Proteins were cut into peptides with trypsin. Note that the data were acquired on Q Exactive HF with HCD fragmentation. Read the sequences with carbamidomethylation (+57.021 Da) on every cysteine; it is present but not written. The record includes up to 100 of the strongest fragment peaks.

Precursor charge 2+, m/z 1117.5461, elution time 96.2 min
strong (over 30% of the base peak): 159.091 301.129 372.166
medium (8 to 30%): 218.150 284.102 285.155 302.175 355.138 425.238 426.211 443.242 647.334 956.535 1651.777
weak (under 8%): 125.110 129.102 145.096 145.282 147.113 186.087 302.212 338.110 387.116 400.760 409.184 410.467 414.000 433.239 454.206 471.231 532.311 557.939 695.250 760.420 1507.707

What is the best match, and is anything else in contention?
WNAVISGFENCPVLDVTNAK (99%)

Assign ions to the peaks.
y1	147.11
y2	218.15
y4	433.24
y5	532.31
y6	647.33
y7	760.42
y9	956.54
b2	301.13
b3	372.17
b4	471.23
y1-H2O	129.10
b2-NH3	284.10
b3-NH3	355.14
b4-NH3	454.21
a4	443.24
internal-NA	186.09
internal-NAV	285.16
internal-PVLD	425.24
imm(W)	159.09

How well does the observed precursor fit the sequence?
The computed m/z is 1117.5492; the error is therefore -2.7 ppm.